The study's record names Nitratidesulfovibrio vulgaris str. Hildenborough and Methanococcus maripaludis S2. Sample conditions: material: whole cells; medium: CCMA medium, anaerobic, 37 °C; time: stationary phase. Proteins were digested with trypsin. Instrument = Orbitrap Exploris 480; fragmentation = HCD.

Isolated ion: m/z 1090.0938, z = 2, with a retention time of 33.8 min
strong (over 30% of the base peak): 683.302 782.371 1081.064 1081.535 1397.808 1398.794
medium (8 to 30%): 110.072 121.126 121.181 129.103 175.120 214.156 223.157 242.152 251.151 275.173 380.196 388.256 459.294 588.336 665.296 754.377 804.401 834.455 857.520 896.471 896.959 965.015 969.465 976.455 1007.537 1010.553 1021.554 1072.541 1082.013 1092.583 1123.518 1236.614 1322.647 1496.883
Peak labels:
* 110.072 = imm. H
* 129.103 = y1-H2O
* 223.157 = a2
* 251.151 = b2
* 275.173 = y3
* 380.196 = b3
* 388.256 = y4
* 459.294 = y5
* 588.336 = y6
* 665.296 = b6-H2O
* 683.302 = b6
* 754.377 = a7
* 782.371 = b7
* 857.520 = y9
* 896.471 = b17++
* 965.015 = y19++
* 1021.554 = y20++
* 1322.647 = b12
* 1397.808 = y14
* 1496.883 = y15
Peptide matches:
1) HIESSEVPKSLDGLVEAIGAK (confidence 99%)
Modifications: none
Bond coverage: 10 of 20
Protein: H(2)/formate:CoB-CoM heterodisulfide,ferredoxin reductase subunit B1 (hdrB1, Q6LY38)
Residues: 168-188
Precursor neutral mass: 2178.173 Da
Looks chimeric with: QIIESGEWIFGDHASSFQK [z=2] - b2 242.152, y7 804.401, y9 976.455, y10 1123.518, y11 1236.614